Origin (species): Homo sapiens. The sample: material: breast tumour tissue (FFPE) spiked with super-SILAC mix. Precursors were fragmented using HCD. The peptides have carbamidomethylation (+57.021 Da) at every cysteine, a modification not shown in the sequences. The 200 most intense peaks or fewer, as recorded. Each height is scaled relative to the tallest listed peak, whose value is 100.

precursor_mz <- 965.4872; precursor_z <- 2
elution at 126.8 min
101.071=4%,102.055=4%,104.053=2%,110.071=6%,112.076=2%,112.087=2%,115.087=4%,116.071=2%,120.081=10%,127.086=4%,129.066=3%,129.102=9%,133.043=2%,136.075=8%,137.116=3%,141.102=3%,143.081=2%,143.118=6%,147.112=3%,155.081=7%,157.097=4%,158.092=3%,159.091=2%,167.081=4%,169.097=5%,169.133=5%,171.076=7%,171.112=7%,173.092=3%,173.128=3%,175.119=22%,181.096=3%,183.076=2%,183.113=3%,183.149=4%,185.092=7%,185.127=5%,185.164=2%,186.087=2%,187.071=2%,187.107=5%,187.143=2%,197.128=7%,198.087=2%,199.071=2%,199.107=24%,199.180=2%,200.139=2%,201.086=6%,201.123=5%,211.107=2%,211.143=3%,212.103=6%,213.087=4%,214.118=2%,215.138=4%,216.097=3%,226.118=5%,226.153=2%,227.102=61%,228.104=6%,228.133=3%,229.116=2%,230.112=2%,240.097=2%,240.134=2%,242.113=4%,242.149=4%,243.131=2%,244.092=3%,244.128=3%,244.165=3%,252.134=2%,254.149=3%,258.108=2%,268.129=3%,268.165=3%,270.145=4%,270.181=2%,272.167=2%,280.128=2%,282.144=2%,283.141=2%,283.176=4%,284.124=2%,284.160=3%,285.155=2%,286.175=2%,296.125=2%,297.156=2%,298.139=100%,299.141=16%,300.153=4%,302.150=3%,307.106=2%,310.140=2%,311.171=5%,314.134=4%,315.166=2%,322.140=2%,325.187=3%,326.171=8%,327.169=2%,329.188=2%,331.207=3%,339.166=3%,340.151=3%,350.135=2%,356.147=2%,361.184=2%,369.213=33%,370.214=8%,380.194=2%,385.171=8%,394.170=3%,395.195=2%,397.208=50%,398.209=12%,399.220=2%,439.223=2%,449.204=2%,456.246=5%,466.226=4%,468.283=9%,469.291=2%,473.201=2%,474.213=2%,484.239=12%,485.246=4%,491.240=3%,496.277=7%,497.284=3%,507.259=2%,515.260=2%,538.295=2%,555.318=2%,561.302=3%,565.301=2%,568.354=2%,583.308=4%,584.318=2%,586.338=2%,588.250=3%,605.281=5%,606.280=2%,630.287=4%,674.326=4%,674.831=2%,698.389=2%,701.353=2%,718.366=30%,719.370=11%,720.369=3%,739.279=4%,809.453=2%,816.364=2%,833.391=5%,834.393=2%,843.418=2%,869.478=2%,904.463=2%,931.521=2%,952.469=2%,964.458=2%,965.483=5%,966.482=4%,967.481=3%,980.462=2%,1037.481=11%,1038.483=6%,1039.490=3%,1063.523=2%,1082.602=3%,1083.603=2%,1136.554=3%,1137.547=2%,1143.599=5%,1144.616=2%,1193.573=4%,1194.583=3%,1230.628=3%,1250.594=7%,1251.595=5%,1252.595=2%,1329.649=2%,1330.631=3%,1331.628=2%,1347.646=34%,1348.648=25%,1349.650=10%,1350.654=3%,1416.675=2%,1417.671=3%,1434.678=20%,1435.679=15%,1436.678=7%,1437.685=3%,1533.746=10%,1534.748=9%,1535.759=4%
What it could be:
* PEAVVSPGGVGFDINCGVR - confident
Modified residues: only the fixed ones; Formula: C83H132N24O27S; Mass error: +9.5 ppm; Share of listed intensity explained: 71%; Backbone bonds with an ion: 16 of 18; Organism: Homo sapiens; Observed mass: 1928.960 Da
Fragment ions:
175.119	y(1)
331.207	y(3)
491.240	y(4)
605.281	y(5)
718.366	y(6)
833.391	y(7)
980.462	y(8)
1037.481	y(9)
1136.554	y(10)
1193.573	y(11)
1250.594	y(12)
1347.646	y(13)
674.326	y(13)++
1434.678	y(14)
1533.746	y(15)
227.102	b(2)
298.139	b(3)
397.208	b(4)
496.277	b(5)
583.308	b(6)
158.092	y(1)-NH3
474.213	y(4)-NH3
588.250	y(5)-NH3
816.364	y(7)-NH3
1330.631	y(13)-NH3
1416.675	y(14)-H2O
843.418	y(17)-H2O++
280.128	b(3)-H2O
565.301	b(6)-H2O
199.107	a(2)
270.145	a(3)
369.213	a(4)
468.283	a(5)
965.483	precursor++
127.086	PG-CO internal
129.102	GV-CO internal
143.118	AV-CO internal
155.081	PG internal
157.097	GV internal
167.081	SP-H2O internal
169.097	VS-H2O internal
171.112	AV internal
173.092	EA-CO internal
183.076	EA-H2O internal
185.092	SP internal
187.107	VS internal
200.139	IN-CO internal
201.086	EA internal
201.123	DI-CO internal
212.103	PGG internal
214.118	GGV internal
228.133	IN internal
229.116	DI internal
242.113	SPG internal
268.165	VVS-H2O internal
270.181	AVV internal
282.144	EAV-H2O internal
284.160	VSP internal
286.175	VVS internal
300.153	EAV internal
311.171	PGGV internal
361.184	GVGF internal
515.260	PGGVGF internal
102.055	imm. E
112.087	imm. R-NH3
120.081	imm. F
133.043	imm. C(cam)
228.104	b(2) iso1
299.141	b(3) iso1
370.214	a(4) iso1
398.209	b(4) iso1
497.284	b(5) iso1
606.280	y(5) iso1
674.831	y(13)++ iso1
719.370	y(6) iso1
720.369	y(6) iso2
834.393	y(7) iso1
1038.483	y(9) iso1
1039.490	y(9) iso2
1194.583	y(11) iso1
1251.595	y(12) iso1
1252.595	y(12) iso2
1331.628	y(13)-NH3 iso1
1348.648	y(13) iso1
1349.650	y(13) iso2
1350.654	y(13) iso3
1417.671	y(14)-H2O iso1
1435.679	y(14) iso1
1436.678	y(14) iso2
1437.685	y(14) iso3
1534.748	y(15) iso1
1535.759	y(15) iso2